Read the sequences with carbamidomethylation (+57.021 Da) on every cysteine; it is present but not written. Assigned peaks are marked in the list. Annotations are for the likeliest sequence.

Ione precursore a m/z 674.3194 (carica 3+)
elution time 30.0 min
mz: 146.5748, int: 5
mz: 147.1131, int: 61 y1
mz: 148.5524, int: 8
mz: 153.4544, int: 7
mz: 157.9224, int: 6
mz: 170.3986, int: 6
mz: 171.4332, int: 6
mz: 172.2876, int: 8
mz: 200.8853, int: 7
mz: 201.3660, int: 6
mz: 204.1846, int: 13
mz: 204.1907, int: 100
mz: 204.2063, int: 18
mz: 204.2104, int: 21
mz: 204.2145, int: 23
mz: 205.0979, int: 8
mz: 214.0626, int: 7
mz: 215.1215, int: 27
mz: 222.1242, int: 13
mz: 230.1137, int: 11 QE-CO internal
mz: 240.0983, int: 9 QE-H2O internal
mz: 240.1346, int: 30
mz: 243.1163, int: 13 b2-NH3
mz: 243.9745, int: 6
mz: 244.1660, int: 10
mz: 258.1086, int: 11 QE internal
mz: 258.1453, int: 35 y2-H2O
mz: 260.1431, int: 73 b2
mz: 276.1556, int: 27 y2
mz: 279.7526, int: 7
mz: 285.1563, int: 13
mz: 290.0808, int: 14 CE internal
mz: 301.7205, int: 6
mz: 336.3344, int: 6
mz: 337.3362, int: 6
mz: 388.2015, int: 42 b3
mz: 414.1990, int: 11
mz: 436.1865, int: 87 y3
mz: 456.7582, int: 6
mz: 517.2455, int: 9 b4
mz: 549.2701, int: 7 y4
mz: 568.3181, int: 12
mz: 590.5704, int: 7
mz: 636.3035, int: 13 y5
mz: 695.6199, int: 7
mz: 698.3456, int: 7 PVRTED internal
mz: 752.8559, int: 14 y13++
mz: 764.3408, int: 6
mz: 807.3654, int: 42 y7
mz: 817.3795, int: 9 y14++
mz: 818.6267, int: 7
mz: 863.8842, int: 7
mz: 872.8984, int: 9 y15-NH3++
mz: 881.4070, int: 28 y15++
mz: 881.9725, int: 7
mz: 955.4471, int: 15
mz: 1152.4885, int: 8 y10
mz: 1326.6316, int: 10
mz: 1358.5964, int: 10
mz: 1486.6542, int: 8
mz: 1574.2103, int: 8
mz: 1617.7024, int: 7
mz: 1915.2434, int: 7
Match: MKQEPVRTEDGNSICEK
Match confidence: 99%
PTMs: only the fixed ones
Chemical formula: C81H137N25O31S2
Theoretical neutral mass: 2019.9354 Da
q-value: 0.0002
Neutral mass: 2019.936 Da
Residues the ladder does not order: M1-K2, P5-R7, T8-D10, G11-N12

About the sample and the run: The proteins were cleaved with trypsin. The peptides were measured on Q Exactive.